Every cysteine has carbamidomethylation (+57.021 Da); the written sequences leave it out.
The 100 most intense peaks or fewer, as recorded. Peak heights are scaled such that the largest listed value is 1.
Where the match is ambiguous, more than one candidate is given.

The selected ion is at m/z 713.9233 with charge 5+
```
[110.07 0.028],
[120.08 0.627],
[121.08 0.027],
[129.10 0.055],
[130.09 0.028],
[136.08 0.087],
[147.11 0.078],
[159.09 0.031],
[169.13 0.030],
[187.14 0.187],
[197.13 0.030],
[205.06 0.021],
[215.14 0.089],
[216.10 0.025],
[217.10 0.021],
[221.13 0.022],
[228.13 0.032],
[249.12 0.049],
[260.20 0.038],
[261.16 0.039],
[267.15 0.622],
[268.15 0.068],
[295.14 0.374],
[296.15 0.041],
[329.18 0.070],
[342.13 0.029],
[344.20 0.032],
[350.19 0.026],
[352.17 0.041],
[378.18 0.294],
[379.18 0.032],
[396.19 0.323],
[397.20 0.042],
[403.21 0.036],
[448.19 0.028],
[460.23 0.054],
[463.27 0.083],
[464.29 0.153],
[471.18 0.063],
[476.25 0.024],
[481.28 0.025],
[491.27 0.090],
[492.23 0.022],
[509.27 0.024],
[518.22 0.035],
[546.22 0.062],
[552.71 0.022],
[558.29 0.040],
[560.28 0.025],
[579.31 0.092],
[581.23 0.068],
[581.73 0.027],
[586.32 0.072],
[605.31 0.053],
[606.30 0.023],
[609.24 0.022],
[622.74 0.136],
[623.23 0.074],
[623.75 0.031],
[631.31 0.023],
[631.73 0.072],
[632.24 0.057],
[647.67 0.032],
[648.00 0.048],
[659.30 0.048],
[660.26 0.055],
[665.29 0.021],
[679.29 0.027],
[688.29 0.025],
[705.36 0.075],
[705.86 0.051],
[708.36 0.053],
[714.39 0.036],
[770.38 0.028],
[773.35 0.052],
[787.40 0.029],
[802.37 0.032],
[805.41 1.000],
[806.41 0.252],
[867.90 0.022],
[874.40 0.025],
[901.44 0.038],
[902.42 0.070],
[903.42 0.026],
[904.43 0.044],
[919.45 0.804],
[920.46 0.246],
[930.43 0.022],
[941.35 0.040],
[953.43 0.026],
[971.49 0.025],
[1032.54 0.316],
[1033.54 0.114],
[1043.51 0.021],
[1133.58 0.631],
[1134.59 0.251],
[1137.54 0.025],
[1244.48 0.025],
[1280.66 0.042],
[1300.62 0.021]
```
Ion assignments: imm H = 110.07; imm F = 120.08; imm F 13C = 121.08; y1-18 = 129.10; y1-17 = 130.09; imm Y = 136.08; y1 = 147.11; y2 = 261.16; b8^2 = 471.18; b9^2 = 552.71; y10-18^2 = 560.28; b10^2 = 581.23; b10^2 13C = 581.73; y5 = 586.32; b11-18^2 = 622.74; b12-18^2 = 679.29; b12^2 = 688.29; y14-64^2 = 770.38; y14^2 = 802.37; y15^2 = 867.90; b8 = 941.35; y8 = 953.43; y10 = 1137.54; b11-18 = 1244.48; y11 = 1300.62
Leading candidate: HMHFDGTDYGTLLSQQMGM(+15.99)VYALDHDPVENK
Confidence: 0.80
Next best: HMHFDGTDYGTLLSQQM(+15.99)GMVYALDHDPVENK (prob. 0.10)
Protein match: Pro-epidermal growth factor (EGF, P01133); Species: Homo sapiens; Measured neutral mass: 3564.580 Da
Likely co-fragmented peptide: FFTINPEDGFIK, 2+, precursor 714.36. Ions: y2 = 260.20; b2 = 295.14; b3 = 396.19; y4 = 464.29; y5 = 579.31; y6 = 708.36; y7 = 805.41; y8 = 919.45; y9 = 1032.54; y10 = 1133.58; y11 = 1280.66

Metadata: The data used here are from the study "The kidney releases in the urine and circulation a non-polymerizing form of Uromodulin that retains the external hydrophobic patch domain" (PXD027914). The analysed material came from Homo sapiens. Recorded for this sample: material: urine; method: Orbitrap Exploris 480, FAIMS 3 compensation voltages, 180 min gradient. Digestion: trypsin. Fragmentation by HCD.